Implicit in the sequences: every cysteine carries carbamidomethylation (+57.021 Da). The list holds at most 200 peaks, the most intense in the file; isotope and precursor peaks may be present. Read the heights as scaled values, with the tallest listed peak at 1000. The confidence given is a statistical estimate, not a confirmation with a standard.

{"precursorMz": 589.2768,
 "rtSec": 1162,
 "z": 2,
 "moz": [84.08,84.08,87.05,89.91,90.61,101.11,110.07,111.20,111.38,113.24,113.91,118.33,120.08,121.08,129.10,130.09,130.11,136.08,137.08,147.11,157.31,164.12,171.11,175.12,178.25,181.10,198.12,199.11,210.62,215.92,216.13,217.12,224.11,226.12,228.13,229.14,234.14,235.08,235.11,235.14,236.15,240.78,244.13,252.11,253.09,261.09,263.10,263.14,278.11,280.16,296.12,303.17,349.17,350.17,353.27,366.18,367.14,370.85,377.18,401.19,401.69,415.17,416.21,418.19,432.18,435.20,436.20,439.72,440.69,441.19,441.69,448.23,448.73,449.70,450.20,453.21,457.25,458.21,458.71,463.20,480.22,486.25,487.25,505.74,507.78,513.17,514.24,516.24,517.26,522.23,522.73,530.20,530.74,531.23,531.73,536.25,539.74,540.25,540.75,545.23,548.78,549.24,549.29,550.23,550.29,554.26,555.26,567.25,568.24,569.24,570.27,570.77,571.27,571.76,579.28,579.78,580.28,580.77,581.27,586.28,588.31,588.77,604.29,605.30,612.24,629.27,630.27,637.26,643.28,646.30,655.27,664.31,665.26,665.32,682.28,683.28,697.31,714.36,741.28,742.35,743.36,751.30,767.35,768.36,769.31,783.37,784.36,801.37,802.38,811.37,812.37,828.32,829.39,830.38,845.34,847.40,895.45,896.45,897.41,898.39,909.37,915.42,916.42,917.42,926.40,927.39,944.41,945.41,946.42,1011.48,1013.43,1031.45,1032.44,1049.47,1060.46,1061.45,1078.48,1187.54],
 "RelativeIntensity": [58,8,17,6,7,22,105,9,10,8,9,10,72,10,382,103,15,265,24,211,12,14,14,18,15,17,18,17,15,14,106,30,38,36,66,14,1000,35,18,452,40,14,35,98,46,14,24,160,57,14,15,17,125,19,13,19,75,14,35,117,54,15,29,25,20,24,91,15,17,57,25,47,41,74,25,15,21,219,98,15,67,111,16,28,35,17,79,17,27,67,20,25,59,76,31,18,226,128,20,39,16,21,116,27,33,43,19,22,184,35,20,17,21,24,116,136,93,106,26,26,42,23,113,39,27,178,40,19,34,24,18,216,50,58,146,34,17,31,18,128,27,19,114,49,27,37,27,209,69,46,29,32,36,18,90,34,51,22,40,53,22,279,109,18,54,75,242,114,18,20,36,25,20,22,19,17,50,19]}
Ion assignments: 84.08 = immonium K-NH3 | 87.05 = immonium N | 101.11 = immonium K | 110.07 = immonium H | 129.10 = y1-H2O | 130.09 = y1-NH3 | 130.11 = y1-H2O 13C | 136.08 = immonium Y | 137.08 = immonium Y 13C | 147.11 = y1 | 216.13 = y2-H2O | 217.12 = y2-NH3 | 224.11 = int NH-CO | 234.14 = y2 | 235.14 = a2 | 236.15 = a2 13C | 252.11 = int NH | 253.09 = int HD | 263.14 = b2 | 278.11 = int YN | 349.17 = y3 | 350.17 = y3 13C | 366.18 = int HDL | 367.14 = int NHD | 377.18 = b3 | 401.19 = y7 2+ | 401.69 = y7 2+ 13C | 415.17 = int YNH | 418.19 = y4-H2O | 436.20 = y4 | 449.70 = y8-NH3 2+ | 450.20 = y8-NH3 2+ 13C | 453.21 = int HDLS | 458.21 = y8 2+ | 458.71 = y8 2+ 13C | 480.22 = int NHDL | 486.25 = a4 | 487.25 = a4 13C | 514.24 = b4 | 530.20 = int YNHD | 530.74 = y9-H2O 2+ | 531.23 = y9-NH3 2+ | 531.73 = y9-NH3 2+ 13C | 539.74 = y9 2+ | 540.25 = y9 2+ 13C | 540.75 = y9 2+ 13C2 | 549.29 = y5 | 550.29 = y5 13C | 580.77 = parent-NH3 2+ | 581.27 = parent-NH3 2+ 13C | 612.24 = b5-NH3 | 629.27 = b5 | 630.27 = b5 13C | 646.30 = y6-H2O | 664.31 = y6 | 665.32 = y6 13C | 714.36 = a6 | 742.35 = b6 | 743.36 = b6 13C | 783.37 = y7-H2O | 784.36 = y7-H2O 13C | 801.37 = y7 | 802.38 = y7 13C | 811.37 = b7-H2O | 829.39 = b7 | 830.38 = b7 13C | 897.41 = y8-H2O | 898.39 = y8-NH3 | 915.42 = y8 | 916.42 = a8 | 917.42 = a8 13C | 926.40 = b8-H2O | 927.39 = b8-NH3 | 944.41 = b8 | 945.41 = b8 13C | 946.42 = b8 13C2 | 1013.43 = b9-H2O | 1031.45 = b9 | 1078.48 = y9
Peptide matches:
  VYNHDLSDSK (very strong)
PTMs: none; Molecular formula: C50H76N14O19; Mass error: -1.8 ppm; Explained intensity: 71%; Bonds covered: 9 of 9; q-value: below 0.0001; Order taken from the database: none

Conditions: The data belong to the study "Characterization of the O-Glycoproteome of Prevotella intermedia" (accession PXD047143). The specimen is from Prevotella intermedia ATCC 25611 = DSM 20706. Conditions of this sample: strain: ATCC 25611. The peptides result from digestion with trypsin. Run on Orbitrap Fusion Lumos.